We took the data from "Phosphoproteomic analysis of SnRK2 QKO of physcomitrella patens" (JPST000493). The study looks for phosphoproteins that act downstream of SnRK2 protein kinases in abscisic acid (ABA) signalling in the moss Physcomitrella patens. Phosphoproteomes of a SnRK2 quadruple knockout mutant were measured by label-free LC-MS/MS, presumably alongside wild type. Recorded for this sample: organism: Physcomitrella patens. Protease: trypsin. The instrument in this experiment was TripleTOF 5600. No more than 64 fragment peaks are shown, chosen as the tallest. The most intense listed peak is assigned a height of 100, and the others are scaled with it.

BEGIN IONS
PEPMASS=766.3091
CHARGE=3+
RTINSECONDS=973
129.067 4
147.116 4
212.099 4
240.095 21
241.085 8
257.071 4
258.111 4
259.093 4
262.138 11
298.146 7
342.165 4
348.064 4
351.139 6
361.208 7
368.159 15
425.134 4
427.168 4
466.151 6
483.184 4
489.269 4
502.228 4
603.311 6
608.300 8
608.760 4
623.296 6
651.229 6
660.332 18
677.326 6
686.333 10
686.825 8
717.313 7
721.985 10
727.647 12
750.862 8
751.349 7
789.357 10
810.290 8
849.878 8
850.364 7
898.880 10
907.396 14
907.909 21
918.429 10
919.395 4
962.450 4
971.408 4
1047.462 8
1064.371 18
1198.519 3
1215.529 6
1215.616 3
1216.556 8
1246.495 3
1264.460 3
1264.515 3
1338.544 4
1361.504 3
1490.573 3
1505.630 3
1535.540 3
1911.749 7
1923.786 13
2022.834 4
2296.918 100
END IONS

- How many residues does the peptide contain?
  Number of residues: 19.

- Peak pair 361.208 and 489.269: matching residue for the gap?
  The two peaks differ by 128.061; this matches glutamine (Q), residue mass 128.059.

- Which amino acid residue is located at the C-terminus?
  K, that is, lysine.

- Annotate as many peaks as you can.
  147.116 [y1 +K]; 262.138 [y2 +D]; 361.208 [y3 +V]; 489.269 [y4 +Q]; 603.311 [y5 +N]; 660.332 [y6 +G]; 918.429 [y8 +EE]; 1047.462 [y9 +E]; 1215.529 [y11 +PA]; 686.333 [y12 2+ +R]; 750.862 [y13 2+ +E]; 898.880 [y15 2+ +S(ph)E]; 1911.749 [y16 +D]; 258.111 [b2 +EQ]; 1198.519 [y11-NH3]; 677.326 [y12-H2O 2+]; 849.878 [y15-H3PO4 2+]; 907.396 [y16-H3PO4 2+]; 971.408 [y17-H3PO4 2+]; 240.095 [b2-H2O]; 241.085 [b2-NH3]; 368.159 [b3-H2O]; 483.184 [b4-H2O]; 1064.371 [b8-H2O]; 1361.504 [b11-H2O]; 810.290 [b13-H2O 2+]; 2296.918 [prec]; 259.093 [int EE]

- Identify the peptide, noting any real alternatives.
  EQQDS(ph)EERPAEEEGNQVDK [0.99]

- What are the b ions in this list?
  b2.

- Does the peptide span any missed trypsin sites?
  No, none.